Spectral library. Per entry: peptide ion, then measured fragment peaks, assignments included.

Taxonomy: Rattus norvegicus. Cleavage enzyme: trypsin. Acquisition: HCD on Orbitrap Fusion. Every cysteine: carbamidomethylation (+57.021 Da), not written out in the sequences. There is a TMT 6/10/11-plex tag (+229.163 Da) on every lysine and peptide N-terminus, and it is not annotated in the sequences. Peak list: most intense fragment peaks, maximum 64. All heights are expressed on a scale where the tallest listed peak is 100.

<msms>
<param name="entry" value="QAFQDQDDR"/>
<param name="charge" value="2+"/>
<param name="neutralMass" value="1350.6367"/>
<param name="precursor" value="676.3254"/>
<Mz>120.081 158.056 158.092 173.149 175.119 176.160 186.153 188.160 191.118 199.071 212.103 226.082 227.066 230.170 244.093 247.197 248.180 255.109 273.119 276.134 290.146 330.234 342.093 347.171 355.125 358.229 359.120 370.136 388.146 391.161 401.271 405.172 429.266 462.198 469.167 515.221 516.204 533.231 548.340 576.335 593.362 631.232 644.347 648.258 667.812 704.393 759.291 776.315 802.394 819.420 836.446 919.483 923.384 947.478 994.422 1062.505 1105.454 1122.479 1176.491 1177.523 1179.502 1193.516 1194.516 1196.526</Mz>
<rel>13 5 17 5 75 3 4 7 5 2 3 4 7 49 7 7 3 5 15 5 100 22 4 3 3 48 4 4 6 4 12 4 41 3 3 7 8 40 12 28 4 3 3 5 3 13 3 3 4 27 3 3 7 3 16 11 3 5 6 3 4 16 22 14</rel>
<assignment>"immonium F" "" "y_1-NH3" "" "y_1" "" "" "" "" "" "" "" "" "tag ion" "internal QD" "" "" "" "y_2-NH3" "internal FQ" "y_2" "a_1" "" "internal AFQ" "" "b_1" "internal DQD" "" "y_3-NH3" "internal FQD" "a_2" "y_3" "b_2" "y_7 2+" "" "y_4-H2O" "y_4-NH3" "y_4" "a_3" "b_3" "" "y_5-NH3" "" "y_5" "prec-NH3 2+" "b_4" "y_6-NH3" "y_6" "b_5-NH3" "b_5" "" "a_6" "y_7" "b_6" "y_8" "b_7" "" "" "" "b_8" "" "" "" ""</assignment>
</msms>
Posterior probability: 0.99